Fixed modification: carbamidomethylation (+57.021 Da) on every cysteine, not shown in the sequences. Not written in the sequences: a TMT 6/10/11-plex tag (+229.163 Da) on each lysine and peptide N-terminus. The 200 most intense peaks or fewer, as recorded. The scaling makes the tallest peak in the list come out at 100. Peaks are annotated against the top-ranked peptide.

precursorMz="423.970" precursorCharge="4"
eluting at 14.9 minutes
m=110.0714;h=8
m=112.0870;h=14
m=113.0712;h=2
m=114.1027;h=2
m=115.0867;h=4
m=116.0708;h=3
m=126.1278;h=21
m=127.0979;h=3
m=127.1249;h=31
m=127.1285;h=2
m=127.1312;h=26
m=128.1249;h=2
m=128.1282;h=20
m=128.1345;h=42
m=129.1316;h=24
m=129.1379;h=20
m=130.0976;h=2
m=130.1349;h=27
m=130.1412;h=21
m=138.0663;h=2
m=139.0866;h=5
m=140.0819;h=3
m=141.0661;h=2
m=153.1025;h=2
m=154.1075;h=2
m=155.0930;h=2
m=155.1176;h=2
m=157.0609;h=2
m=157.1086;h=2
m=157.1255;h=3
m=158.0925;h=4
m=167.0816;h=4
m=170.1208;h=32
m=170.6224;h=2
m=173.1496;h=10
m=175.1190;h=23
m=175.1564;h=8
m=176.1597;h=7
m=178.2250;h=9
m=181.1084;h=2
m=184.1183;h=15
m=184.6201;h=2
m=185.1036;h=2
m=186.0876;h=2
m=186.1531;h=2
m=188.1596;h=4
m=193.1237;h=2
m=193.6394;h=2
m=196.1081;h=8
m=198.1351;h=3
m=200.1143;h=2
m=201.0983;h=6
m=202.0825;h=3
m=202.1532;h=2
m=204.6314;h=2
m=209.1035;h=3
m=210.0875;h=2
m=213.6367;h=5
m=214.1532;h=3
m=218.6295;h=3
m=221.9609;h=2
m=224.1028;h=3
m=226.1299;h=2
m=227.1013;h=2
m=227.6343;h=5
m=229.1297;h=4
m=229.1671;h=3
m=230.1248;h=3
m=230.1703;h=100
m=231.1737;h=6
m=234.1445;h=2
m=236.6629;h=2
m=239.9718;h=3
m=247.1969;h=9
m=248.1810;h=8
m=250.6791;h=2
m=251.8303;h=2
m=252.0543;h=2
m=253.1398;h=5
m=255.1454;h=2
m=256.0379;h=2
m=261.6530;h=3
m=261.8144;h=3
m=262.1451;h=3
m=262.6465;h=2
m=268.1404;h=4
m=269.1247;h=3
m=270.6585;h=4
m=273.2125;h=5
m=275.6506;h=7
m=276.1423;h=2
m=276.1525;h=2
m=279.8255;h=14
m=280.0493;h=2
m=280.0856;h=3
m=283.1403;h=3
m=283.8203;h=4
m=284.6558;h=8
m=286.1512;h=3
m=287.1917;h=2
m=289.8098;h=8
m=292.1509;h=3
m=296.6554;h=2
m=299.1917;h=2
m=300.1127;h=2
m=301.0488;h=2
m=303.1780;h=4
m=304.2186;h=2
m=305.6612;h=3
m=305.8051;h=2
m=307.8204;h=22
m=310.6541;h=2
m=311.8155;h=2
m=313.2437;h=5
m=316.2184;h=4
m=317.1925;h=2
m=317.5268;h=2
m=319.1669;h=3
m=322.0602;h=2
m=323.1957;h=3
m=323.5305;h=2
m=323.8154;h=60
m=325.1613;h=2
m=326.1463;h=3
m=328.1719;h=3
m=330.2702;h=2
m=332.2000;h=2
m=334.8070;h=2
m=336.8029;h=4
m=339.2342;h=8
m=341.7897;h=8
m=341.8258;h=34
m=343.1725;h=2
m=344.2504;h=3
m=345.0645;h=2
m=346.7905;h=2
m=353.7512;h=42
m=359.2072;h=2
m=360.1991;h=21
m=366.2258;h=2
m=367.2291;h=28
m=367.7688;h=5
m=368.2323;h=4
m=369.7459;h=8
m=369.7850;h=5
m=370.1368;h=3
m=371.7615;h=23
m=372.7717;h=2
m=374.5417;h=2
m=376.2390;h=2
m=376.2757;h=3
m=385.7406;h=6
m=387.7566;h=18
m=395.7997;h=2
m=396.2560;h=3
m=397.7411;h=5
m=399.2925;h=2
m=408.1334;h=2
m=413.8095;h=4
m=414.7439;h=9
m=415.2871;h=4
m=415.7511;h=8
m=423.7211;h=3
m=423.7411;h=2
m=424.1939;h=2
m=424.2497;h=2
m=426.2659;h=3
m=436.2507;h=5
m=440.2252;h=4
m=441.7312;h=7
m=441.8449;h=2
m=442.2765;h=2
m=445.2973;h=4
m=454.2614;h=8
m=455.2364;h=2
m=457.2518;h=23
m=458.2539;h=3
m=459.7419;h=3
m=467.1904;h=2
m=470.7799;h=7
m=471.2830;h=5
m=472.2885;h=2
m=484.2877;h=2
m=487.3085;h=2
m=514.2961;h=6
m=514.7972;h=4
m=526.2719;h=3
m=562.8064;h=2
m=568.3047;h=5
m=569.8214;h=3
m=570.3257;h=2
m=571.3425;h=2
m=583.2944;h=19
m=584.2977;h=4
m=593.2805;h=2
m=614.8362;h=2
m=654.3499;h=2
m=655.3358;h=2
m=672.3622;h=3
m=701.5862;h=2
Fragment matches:
imm. H 110.07
imm. R-NH3 112.09
reporter 126.13
reporter 127.12
reporter 127.13
reporter 127.13
reporter 128.12
reporter 128.13
reporter 128.13
reporter 129.13
reporter 129.14
reporter 130.13
reporter 130.14
y1-H2O 157.11
y1-NH3 158.09
y1 175.12
b1²⁺ 184.12
b1²⁺ iso1 184.62
b2-H2O²⁺ 218.63
b2²⁺ 227.63
y4²⁺ 229.13
tag ion 230.17
tag ion iso1 231.17
b3-H2O²⁺ 275.65
b3-NH3²⁺ 276.14
b3-H2O²⁺ iso1 276.15
PGQ internal 283.14
b3²⁺ 284.66
y2-NH3 286.15
y6-H3PO4²⁺ 292.15
y2 303.18
y9⁴⁺ 310.65
b4-H2O²⁺ 319.17
b4²⁺ 328.17
a1 339.23
y3-NH3 343.17
y3 360.20
b1 367.23
b1 iso1 368.23
a2 426.27
b2-H2O 436.25
y4-NH3 440.23
b2 454.26
y4 457.25
y4 iso1 458.25
y7-H3PO4²⁺ 470.78
y7-H3PO4²⁺ iso1 471.28
y8-H3PO4²⁺ 514.30
y8-H3PO4²⁺ iso1 514.80
y5-H3PO4 526.27
b3 568.30
b7-H3PO4²⁺ 569.82
b7-H3PO4²⁺ iso1 570.33
y6-H3PO4 583.29
y6-H3PO4 iso1 584.30
y10-H3PO4²⁺ 614.84
b4 655.34
Peptide candidates:
#1 HSNSKGS[+79.9663]PGQR	confident
Modifications: phosphorylation on S7 | Elemental formula: C61[13C]8H116N21[15N]2O24P | Cleavages seen: 8 of 10 | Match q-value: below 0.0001 | From protein: Alpha-taxilin (Txlna, Q6PAM1) | Position in protein: 13-23 | Taxon: Mus musculus | Neutral mass: 1691.851 Da | Order taken from the database: K5-S7

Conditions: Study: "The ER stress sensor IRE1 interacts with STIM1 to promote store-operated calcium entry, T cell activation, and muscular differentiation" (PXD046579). Organism of origin: Mus musculus. Phosphoproteomic comparison of IRE1 knockout mouse embryonic fibroblasts with knockout cells re-expressing HA-tagged IRE1, grown in 25 mM glucose medium. Biological replicates of both genotypes were TMT-labelled, pooled and analysed in a single multiplexed run after phosphopeptide enrichment. The sample: strain: mouse embryonic fibroblasts; material: cells; medium: 25 mM glucose medium; extract: Fe-NTA phosphopeptide enrichment; mixed genotypes: IRE1 knockout and IRE1 knockout with IRE1-HA re-expression. The enzyme used for digestion was trypsin. Instrument: Orbitrap Fusion Lumos (fragmentation by HCD).